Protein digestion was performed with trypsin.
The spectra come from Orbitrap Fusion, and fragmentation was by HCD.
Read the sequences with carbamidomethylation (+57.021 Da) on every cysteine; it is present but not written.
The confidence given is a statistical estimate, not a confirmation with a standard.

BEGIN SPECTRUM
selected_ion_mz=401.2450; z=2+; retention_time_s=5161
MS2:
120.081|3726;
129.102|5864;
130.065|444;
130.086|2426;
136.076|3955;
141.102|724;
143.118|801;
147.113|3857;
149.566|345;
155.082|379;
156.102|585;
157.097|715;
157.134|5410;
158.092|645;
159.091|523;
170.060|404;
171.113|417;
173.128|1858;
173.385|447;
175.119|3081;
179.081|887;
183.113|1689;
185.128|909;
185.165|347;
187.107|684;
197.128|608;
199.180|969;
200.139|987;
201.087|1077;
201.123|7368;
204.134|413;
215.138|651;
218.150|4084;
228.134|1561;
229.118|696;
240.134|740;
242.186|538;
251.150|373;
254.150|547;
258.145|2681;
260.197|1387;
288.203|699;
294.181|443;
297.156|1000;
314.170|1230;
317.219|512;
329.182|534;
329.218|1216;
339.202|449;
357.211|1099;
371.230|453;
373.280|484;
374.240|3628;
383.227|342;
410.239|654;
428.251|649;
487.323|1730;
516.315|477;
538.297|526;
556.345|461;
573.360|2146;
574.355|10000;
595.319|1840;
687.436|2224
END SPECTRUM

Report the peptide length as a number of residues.
It has 8 residues.

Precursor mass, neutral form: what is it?
800.475 Da. Working: subtract the proton mass 1.00728 from the m/z, then multiply by 2.

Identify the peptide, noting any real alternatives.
{"[Carbamyl]-AISLGVAK": "good"}

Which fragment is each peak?
mz,ion
147.113,y1 +K
218.150,y2 +A
317.219,y3 +V
374.240,y4 +G
487.323,y5 +L
574.355,y6 +S
687.436,y7 +I
228.134,b2 +[Carbamyl]-AI
428.251,b4 +SL
129.102,y1-H2O
130.086,y1-NH3
201.123,y2-NH3
357.211,y4-NH3
556.345,y6-H2O
297.156,b3-H2O
410.239,b4-H2O
200.139,a2
143.118,internal LG-CO
157.097,internal GV
171.113,internal LG
240.134,internal SLG-H2O
258.145,internal SLG
371.230,internal ISLG

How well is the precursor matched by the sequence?
Against the calculated m/z of 401.2451, the error is -0.2 ppm.